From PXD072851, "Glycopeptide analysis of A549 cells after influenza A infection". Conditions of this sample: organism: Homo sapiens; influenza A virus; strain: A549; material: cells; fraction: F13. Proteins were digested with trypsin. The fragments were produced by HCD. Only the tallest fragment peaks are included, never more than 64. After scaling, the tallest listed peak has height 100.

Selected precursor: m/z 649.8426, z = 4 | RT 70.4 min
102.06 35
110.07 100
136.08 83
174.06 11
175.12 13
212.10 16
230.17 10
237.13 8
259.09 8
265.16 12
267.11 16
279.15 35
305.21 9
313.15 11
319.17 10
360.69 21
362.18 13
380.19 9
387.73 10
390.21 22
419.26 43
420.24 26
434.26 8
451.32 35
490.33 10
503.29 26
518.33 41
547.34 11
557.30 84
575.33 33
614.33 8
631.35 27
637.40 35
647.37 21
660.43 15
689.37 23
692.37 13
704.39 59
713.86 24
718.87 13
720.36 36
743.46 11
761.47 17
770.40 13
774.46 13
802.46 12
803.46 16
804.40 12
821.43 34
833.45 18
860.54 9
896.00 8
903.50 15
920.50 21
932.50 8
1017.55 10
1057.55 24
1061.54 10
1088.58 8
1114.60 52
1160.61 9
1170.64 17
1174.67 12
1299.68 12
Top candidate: (tmtpro)-NVEGVEEVHELHVW(kyn)QLAGSR
Match confidence: fairly high, 90%
PTMs: a TMTpro tag on the N-terminus and oxidation to kynurenine on W14; Chemical formula: C107[13C]7H179N31[15N]2O36; Theoretical neutral mass: 2595.3366 Da; Error: +1.8 ppm; Explained intensity: 49%; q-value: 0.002; From protein: Proton-coupled zinc antiporter SLC30A1 (SLC30A1, Q9Y6M5); Observed mass: 2595.341 Da
Fragment annotation:
ion	m/z
immonium H	110.07
b4	704.39
b1	419.26
b2	518.33
immonium E	102.06
y7	821.43
y6	631.35
y5	503.29
y9	1057.55
b10++	713.86
y4	390.21
y8	920.50
b3	647.37
y10	1170.64
b5	803.46
int(HE)	267.11
y1	175.12
b11++	770.40
y12++	718.87
int(HEL-H2O)	362.18
y11	1299.68
y7-NH3	804.40
a2	490.33
y3	319.17
b7	1061.54
int(HEL)	380.19
tag ion	305.21
b8	1160.61
int(EE)	259.09
b6	932.50
int(VH)	237.13
y6-NH3	614.33